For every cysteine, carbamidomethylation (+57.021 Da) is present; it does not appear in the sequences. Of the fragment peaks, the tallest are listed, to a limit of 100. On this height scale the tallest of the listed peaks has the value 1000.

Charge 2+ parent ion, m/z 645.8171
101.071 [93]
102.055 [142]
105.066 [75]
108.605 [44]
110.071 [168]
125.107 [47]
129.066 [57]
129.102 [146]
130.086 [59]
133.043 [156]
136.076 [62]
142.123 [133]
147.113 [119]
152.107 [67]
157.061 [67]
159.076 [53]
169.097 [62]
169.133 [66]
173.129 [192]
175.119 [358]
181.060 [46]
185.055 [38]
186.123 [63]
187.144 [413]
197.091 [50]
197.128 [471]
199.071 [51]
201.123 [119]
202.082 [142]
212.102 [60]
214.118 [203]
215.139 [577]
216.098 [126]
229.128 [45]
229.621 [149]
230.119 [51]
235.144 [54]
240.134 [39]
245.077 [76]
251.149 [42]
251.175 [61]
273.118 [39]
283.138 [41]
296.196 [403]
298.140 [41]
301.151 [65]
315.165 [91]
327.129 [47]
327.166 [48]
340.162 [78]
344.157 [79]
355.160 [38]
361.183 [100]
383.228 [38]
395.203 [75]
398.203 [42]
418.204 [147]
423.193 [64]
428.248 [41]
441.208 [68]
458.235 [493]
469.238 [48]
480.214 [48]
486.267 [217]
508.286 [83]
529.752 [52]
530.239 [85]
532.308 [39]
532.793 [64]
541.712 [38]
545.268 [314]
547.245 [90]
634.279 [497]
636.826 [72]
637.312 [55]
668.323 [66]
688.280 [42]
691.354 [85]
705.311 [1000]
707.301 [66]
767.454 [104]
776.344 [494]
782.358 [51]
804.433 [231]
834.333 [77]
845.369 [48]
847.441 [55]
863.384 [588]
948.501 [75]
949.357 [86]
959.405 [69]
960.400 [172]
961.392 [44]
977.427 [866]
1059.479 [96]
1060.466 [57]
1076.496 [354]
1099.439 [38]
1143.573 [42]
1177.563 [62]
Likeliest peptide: LTVNSAASENER, 99%
Precursor error: -1.2 ppm; Intensity explained: 55%; Bond coverage: 8 of 11; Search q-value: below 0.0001; Protein match: SAP domain-containing protein (NEMVEDRAFT_v1g238362, A7RHS5); Residues: 128-139; Species: Nematostella vectensis; Observed mass: 1289.620 Da
Peaks accounted for: 102.055 [immonium E], 159.076 [int. SA], 173.129 [int. TV-CO], 175.119 [y1+], 186.123 [int. VN-CO], 187.144 [a2+], 197.128 [b2-H2O+], 201.123 [int. TV], 202.082 [int. NS], 214.118 [int. VN], 215.139 [b2+], 273.118 [int. NSA], 283.138 [int. VNS-H2O], 296.196 [b3-H2O+], 301.151 [int. VNS], 315.165 [int. TVN], 344.157 [y6-H2O++], 418.204 [y3+], 423.193 [y8-H2O++], 428.248 [b4+], 480.214 [y9-H2O++], 530.239 [y10-NH3++], 547.245 [y4+], 634.279 [y5+], 705.311 [y6+], 845.369 [y8-H2O+], 863.384 [y8+], 960.400 [y9-NH3+], 977.427 [y9+], 1059.479 [y10-NH3+], 1076.496 [y10+]

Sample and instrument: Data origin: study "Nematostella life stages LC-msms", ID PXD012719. The sample was obtained from Nematostella vectensis. Cleaved with trypsin. Setup: Q Exactive, HCD.